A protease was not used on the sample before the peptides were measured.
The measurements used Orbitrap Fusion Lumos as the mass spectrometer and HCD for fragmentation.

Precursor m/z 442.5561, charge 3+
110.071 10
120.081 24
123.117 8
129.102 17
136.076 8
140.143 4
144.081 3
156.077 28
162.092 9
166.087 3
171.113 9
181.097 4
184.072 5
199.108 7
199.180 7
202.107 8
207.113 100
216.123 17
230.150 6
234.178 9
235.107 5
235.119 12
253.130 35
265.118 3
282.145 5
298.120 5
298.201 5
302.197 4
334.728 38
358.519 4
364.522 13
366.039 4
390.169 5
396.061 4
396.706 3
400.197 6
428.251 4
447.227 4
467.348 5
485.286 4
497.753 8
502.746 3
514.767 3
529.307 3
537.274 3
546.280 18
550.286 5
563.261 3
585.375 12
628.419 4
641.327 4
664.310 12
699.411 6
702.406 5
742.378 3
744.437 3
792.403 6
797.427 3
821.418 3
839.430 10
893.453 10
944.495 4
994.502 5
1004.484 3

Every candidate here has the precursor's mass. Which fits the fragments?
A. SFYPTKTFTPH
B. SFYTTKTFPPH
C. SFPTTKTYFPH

Candidate C: SFPTTKTYFPH.

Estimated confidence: 0.99
Peak labels: 207.113: a2, 253.130: y2, 156.077: y1, 120.081: F immonium, 546.280: y9^2, 364.522: y9^3, 664.310: y5, 235.119: y2-H2O, 110.071: H immonium, 893.453: y7, 171.113: internal-PT-CO, 136.076: Y immonium, 497.753: y8^2, 199.108: internal-PT, 400.197: y3, 230.150: internal-TK, 792.403: y6, 235.107: b2, 994.502: y8, 428.251: internal-PTTK, 181.097: internal-PT-H2O, 447.227: y7^2, 563.261: y4, 396.706: y6^2, 265.118: internal-TY, 537.274: b9^2